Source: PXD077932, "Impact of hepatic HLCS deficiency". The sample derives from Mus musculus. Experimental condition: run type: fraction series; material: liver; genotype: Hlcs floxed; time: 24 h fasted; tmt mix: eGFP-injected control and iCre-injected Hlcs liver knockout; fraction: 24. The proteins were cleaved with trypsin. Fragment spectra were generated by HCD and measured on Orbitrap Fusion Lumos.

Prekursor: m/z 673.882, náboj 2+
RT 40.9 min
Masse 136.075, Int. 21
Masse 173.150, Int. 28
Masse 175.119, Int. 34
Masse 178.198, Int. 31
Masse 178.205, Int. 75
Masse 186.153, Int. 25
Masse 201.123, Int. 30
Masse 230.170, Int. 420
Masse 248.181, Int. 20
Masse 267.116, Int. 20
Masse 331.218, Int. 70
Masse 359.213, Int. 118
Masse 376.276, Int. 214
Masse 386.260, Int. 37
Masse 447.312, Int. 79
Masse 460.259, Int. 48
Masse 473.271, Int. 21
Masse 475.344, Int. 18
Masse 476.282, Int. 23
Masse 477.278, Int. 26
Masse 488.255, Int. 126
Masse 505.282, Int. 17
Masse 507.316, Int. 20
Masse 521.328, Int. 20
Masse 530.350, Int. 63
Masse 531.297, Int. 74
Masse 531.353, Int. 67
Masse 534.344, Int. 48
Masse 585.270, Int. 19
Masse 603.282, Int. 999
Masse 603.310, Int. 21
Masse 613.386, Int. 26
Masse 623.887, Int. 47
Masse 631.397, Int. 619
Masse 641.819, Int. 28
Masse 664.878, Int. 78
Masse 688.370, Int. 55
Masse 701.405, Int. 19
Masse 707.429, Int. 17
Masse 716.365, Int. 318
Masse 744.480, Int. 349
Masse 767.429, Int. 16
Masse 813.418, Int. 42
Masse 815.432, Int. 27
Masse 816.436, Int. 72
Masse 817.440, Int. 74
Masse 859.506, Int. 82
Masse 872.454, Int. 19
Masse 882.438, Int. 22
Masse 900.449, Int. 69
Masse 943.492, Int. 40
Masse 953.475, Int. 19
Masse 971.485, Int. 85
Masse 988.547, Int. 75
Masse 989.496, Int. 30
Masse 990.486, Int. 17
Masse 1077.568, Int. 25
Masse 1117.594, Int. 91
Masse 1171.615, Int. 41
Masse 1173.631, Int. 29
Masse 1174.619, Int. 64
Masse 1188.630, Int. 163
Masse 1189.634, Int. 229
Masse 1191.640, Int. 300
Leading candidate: [TMT6plex]-EEDLPSAK[TMT6plex] - 99%
Modifications: a TMT 6/10/11-plex tag on the N-terminus and a TMT 6/10/11-plex tag on K8
Bonds covered: 7 of 7
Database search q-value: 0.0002
Species: Mus musculus
Order not shown by the fragments: none
Identified fragments: cleaved tag at 230.170; a1 at 331.218; b1 at 359.213; y1 at 376.276; y2 at 447.312; a2 at 460.259; b2 at 488.255; y3 at 534.344; b3-H2O at 585.270; b3 at 603.282; y4-H2O at 613.386; y4 at 631.397; parent-H2O++ at 664.878; a4 at 688.370; b4 at 716.365; y5 at 744.480; b5 at 813.418; y6 at 859.506; a6 at 872.454; b6-H2O at 882.438; b6 at 900.449; a7 at 943.492; b7-H2O at 953.475; b7 at 971.485; y7 at 988.547